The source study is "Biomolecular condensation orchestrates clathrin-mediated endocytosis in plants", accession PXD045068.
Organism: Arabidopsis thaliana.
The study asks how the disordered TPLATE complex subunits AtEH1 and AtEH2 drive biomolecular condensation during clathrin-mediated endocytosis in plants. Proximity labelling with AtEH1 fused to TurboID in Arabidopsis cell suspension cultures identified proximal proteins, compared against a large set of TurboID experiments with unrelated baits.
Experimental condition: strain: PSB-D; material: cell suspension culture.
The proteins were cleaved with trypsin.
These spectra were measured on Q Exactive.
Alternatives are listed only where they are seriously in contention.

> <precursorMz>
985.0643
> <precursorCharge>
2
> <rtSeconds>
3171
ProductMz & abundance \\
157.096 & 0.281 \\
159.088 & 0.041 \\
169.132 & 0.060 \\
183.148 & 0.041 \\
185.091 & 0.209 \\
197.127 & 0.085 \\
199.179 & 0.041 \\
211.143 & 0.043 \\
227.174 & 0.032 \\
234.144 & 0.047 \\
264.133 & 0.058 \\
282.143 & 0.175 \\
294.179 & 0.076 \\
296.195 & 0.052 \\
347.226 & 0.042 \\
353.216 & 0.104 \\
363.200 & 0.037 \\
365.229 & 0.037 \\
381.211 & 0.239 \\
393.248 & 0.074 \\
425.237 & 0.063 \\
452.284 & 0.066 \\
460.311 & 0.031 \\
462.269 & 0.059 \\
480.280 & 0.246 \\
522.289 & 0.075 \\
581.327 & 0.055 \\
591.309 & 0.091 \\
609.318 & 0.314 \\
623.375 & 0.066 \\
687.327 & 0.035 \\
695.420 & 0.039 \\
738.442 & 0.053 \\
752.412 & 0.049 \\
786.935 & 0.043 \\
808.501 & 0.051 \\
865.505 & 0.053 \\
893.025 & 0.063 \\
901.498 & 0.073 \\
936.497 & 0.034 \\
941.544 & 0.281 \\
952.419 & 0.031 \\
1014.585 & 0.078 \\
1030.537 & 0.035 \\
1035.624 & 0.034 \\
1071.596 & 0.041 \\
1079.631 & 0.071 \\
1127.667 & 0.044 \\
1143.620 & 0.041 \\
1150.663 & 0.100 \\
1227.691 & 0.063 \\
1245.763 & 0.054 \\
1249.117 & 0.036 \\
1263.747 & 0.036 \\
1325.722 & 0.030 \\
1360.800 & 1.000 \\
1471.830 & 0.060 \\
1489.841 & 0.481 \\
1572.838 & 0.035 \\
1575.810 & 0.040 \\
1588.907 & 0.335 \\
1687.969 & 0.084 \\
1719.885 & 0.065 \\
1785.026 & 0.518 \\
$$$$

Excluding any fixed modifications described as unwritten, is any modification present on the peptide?
No, none to report.

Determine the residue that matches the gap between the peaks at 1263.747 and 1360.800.
A difference of 97.053 is observed; it matches proline (P), residue mass 97.053.

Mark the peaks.
234.144	y2 +SK
347.226	y3 +L
460.311	y4 +L
623.375	y5 +Y
752.412	y6 +E
865.505	y7 +L
1079.631	y9 +TL
1150.663	y10 +A
1263.747	y11 +I
1360.800	y12 +P
1489.841	y13 +E
1588.907	y14 +V
1687.969	y15 +V
1785.026	y16 +P
893.025	y16²⁺
941.544	y17²⁺ +P
185.091	b2 +SP
282.143	b3 +P
381.211	b4 +V
480.280	b5 +V
609.318	b6 +E
1471.830	y13-H2O
264.133	b3-H2O
363.200	b4-H2O
462.269	b5-H2O
591.309	b6-H2O
157.096	a2
353.216	a4
452.284	a5
581.327	a6
169.132	internal-PV-CO
183.148	internal-PI-CO
197.127	internal-PV
199.179	internal-LL-CO
211.143	internal-PI
227.174	internal-LL
294.179	internal-PPV
296.195	internal-PVV
393.248	internal-PPVV
425.237	internal-PVVE
522.289	internal-PPVVE

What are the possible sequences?
SPPVVEPIATLLEYLLSK (very strong)

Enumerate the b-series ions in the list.
b2, b3, b4, b5 and b6.

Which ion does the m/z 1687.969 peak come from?
Peak m/z 1687.969 -> y15: the last 15 residues (VVEPIATLLEYLLSK), charge 1+.

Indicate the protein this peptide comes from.
Eukaryotic translation initiation factor isoform 4G-1 (EIF(ISO)4G1, Q93ZT6), residues 665 to 682 (not unique: other genes encoding it, 1).